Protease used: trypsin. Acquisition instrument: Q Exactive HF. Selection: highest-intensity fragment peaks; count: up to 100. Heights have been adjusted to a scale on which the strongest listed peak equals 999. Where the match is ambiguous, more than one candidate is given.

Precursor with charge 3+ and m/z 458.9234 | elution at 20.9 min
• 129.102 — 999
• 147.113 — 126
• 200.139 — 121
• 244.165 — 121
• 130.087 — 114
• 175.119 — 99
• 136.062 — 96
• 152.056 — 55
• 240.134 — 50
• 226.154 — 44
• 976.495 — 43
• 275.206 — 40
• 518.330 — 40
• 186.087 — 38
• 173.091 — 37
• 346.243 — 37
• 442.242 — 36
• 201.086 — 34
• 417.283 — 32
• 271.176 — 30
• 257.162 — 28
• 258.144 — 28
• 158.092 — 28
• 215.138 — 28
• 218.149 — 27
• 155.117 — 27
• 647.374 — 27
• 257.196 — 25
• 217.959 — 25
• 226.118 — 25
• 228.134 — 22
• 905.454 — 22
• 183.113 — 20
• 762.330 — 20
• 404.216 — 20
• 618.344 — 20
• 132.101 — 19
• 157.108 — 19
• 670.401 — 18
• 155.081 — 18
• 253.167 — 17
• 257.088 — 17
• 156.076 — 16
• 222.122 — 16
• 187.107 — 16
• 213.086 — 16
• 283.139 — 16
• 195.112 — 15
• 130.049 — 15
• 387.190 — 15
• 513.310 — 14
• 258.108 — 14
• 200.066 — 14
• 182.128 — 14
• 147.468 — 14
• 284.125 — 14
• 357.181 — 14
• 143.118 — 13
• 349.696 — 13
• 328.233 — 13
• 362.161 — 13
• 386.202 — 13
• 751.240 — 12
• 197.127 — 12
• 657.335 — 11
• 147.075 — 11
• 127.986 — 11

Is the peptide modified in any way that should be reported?
No reportable modification.

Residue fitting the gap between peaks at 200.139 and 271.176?
Gap: 71.037 | Match: alanine (A) | Residue mass: 71.037

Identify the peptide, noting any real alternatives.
{"AKAKAEEETAAKK": 0.99}

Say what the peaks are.
129.102 [y1-H2O], 130.087 [y1-NH3], 147.113 [y1], 182.128 [b2-H2O], 183.113 [b2-NH3], 200.139 [b2], 253.167 [b3-H2O], 257.196 [y2-H2O], 271.176 [b3], 275.206 [y2], 328.233 [y3-H2O], 346.243 [y3], 417.283 [y4], 518.330 [y5], 647.374 [y6], 905.454 [y8], 976.495 [y9]